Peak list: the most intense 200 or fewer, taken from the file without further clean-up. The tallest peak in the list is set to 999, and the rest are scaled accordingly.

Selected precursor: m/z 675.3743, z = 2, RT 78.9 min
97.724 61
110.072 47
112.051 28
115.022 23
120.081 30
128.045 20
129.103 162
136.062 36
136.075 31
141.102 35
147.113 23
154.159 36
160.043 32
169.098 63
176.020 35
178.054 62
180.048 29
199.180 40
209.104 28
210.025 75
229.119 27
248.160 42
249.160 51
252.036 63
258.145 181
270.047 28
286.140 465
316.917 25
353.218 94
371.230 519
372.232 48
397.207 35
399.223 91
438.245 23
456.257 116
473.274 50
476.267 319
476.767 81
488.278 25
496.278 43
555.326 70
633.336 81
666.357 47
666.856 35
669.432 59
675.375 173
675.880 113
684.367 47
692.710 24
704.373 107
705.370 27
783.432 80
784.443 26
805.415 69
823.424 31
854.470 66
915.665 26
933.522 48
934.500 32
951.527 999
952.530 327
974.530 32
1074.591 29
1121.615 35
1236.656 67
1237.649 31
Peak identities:
110.072	immonium H
129.103	y1-H2O+
141.102	internal-PA-CO
147.113	y1+
169.098	internal-PA
209.104	internal-HA
229.119	b2+
248.160	y2+
258.145	a3+
286.140	b3+
371.230	a4+
372.232	a4+ isotope
397.207	internal-PAVE
399.223	b4+
438.245	y4-H2O+
456.257	y4+
476.267	y9++
476.767	y9++ isotope
496.278	b5+
555.326	y5+
633.336	internal-PAVEVH
675.375	prec++
675.880	prec++ isotope
684.367	y6+
783.432	y7+
854.470	y8+
933.522	y9-H2O+
934.500	y9-NH3+
951.527	y9+
952.530	y9+ isotope
1121.615	y11+
1236.656	y12+
1237.649	y12+ isotope
Proposed sequence: IN[Deamidated]GIPAVEVHATK, firm, 99%
Modified residues: deamidation on N2 | Calculated monoisotopic mass: 1348.7351 Da | Intensity explained: 77% | Bond coverage: 11 of 12 | From protein: Putative phosphoesterase SAV1015 (SAV1015, Q99V77) | Species: Staphylococcus aureus

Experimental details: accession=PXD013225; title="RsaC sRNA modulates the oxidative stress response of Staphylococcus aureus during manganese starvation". Species of origin: Staphylococcus aureus. The study examines how the atypical small RNA RsaC of Staphylococcus aureus controls the oxidative stress response, manganese import and nutritional immunity. Label-free proteomics compared cytoplasmic proteins of tested strains grown for 6 h in BHI or in manganese-depleted (chelex-treated) BHI with or without added MnCl2. Sample details: material: cytoplasmic proteins; method: label-free nanoLC-MS/MS. Digestion enzyme: trypsin.